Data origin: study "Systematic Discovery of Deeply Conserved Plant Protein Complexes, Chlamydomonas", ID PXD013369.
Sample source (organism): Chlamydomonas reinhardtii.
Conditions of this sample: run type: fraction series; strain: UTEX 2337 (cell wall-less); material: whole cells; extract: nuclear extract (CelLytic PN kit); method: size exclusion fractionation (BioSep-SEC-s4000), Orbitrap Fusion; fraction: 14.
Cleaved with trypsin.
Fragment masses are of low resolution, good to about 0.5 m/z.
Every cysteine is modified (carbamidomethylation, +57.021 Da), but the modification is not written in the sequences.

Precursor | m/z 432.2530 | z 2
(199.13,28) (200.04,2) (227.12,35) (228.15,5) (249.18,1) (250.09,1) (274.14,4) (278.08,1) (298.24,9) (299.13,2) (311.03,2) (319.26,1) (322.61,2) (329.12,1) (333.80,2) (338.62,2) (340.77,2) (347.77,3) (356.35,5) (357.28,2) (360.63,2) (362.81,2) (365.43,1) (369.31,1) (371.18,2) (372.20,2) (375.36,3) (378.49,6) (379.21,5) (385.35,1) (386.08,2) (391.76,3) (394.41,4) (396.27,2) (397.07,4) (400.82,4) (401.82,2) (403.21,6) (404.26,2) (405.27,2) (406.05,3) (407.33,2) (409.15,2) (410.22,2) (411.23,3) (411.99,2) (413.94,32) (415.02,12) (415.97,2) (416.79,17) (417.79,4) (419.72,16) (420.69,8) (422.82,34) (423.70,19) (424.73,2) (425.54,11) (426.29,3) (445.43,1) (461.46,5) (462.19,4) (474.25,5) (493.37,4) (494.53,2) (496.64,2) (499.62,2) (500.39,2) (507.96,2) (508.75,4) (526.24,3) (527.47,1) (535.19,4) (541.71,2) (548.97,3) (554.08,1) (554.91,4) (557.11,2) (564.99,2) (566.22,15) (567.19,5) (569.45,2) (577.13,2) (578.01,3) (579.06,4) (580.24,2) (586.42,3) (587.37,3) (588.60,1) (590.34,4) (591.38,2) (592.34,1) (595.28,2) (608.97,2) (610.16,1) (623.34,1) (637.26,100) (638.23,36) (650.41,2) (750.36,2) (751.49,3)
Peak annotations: 274.14 (y2 +VR), 403.21 (y3 +E), 566.22 (y4 +Y), 637.26 (y5 +A), 750.36 (y6 +L), 227.12 (b2 +LL), 298.24 (b3 +A), 590.34 (b5 +YE), 199.13 (a2), 422.82 (precursor-18^2), 404.26 (y3 iso1), 567.19 (y4 iso1), 591.38 (b5 iso1), 638.23 (y5 iso1)
Call: LLAYEVR
Match confidence: 0.98
Other contenders: nothing close
Modified residues: none
Elemental formula: C40H66N10O11
Calculated monoisotopic mass: 862.4913 Da
Mass error: +0.2 ppm
Share of listed intensity explained: 48%
Cleavages seen: 5 of 6
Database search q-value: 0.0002
Organism: Chlamydomonas reinhardtii
Order not shown by the fragments: V6-R7